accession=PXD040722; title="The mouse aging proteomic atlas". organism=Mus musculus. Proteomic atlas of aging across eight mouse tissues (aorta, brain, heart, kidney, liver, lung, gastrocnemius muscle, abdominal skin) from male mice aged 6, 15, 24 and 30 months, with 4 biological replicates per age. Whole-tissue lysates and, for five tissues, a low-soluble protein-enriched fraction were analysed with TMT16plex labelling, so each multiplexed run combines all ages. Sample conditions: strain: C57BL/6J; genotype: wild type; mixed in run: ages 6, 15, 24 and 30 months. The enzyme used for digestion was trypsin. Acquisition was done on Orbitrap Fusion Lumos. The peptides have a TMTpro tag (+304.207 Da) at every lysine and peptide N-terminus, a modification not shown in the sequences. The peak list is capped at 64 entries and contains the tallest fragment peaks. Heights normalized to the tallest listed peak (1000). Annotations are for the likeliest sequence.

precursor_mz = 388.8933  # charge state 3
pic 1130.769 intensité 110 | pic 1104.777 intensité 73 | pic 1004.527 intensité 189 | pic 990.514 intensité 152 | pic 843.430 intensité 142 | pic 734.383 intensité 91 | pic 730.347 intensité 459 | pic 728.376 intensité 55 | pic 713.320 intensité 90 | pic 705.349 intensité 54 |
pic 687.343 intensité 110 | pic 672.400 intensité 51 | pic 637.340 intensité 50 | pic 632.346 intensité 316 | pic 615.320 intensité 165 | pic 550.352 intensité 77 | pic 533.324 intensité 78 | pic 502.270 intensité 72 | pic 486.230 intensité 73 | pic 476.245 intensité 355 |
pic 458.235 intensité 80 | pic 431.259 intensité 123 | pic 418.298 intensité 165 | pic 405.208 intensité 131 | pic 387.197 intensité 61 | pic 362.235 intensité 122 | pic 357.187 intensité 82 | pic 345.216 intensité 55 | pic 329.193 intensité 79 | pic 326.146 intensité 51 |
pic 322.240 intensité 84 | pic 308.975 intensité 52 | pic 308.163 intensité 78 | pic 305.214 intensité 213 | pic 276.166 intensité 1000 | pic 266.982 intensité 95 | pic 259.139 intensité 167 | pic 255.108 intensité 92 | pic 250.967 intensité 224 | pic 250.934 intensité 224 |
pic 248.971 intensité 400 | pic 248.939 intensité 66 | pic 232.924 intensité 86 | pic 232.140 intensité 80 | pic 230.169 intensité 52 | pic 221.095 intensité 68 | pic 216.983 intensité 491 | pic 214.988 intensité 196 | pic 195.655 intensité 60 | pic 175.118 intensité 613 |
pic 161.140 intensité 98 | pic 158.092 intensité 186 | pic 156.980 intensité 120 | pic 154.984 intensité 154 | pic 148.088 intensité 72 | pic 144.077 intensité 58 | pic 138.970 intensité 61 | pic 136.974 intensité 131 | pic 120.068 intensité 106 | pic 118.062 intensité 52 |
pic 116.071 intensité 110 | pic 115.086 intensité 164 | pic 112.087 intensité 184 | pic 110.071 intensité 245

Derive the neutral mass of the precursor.
The calculation (m/z − 1.00728) × 3 returns 1163.658 Da.

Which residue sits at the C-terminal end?
Arginine, R.

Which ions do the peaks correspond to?
mz,ion
175.12,y1 +R
276.17,y2 +T
405.21,y3 +E
476.25,y4 +A
632.35,y5 +R
418.30,b1 +I
533.32,b2 +D
345.22,b3^2 +R
158.09,y1-NH3
259.14,y2-NH3
387.20,y3-H2O
458.24,y4-H2O
615.32,y5-NH3
308.16,y5-NH3^2
730.35,y6-NH3
672.40,b3-NH3
357.19,int RAE
112.09,imm. R-NH3
305.21,cleaved tag

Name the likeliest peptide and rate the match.
IDRAETR
Certainty: 99%

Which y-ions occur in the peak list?
y1, y2, y3, y4 and y5.

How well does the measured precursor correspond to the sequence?
The calculated m/z comes out at 388.8934, for an error of -0.2 ppm.

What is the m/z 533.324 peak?
You are looking at b2 at m/z 533.324, which corresponds to the first 2 residues (ID), charge 1+.